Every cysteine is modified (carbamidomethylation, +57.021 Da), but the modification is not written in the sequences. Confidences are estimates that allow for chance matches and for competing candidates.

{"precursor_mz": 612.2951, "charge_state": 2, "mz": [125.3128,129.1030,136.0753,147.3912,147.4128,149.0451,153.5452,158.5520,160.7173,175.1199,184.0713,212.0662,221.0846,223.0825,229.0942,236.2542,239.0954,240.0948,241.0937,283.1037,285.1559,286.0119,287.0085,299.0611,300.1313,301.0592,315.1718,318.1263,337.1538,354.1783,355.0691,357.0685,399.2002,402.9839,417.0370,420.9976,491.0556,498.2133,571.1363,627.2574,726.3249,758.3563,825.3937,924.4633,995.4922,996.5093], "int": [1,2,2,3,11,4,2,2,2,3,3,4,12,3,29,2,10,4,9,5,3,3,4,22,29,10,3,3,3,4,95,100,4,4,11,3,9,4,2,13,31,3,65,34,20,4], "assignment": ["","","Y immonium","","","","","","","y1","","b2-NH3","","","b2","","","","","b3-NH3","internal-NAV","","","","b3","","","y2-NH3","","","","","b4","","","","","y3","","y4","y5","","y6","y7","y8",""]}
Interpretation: NNAVVVEYCR - 99%
Modifications: only the fixed ones; Formula: C51H82N16O17S; Calculated mass: 1222.5765 Da; Error: -0.7 ppm; Intensity explained: 42%; Bonds covered: 7 of 9; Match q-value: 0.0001

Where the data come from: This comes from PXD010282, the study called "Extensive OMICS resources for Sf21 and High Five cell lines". Species listed for the study: Spodoptera frugiperda and Trichoplusia ni. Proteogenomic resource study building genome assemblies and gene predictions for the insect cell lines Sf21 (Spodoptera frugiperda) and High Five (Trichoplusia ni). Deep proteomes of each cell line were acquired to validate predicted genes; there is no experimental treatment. Recorded for this sample: strain: High Five; material: cells; extract: tryptic peptides, high pH reversed-phase prefractionated; method: MaxQuant Andromeda peak list, HCD FTMS. Peptides were produced with trypsin as the protease. Where isotope peaks gave a fragment's charge, it was converted to its singly charged m/z.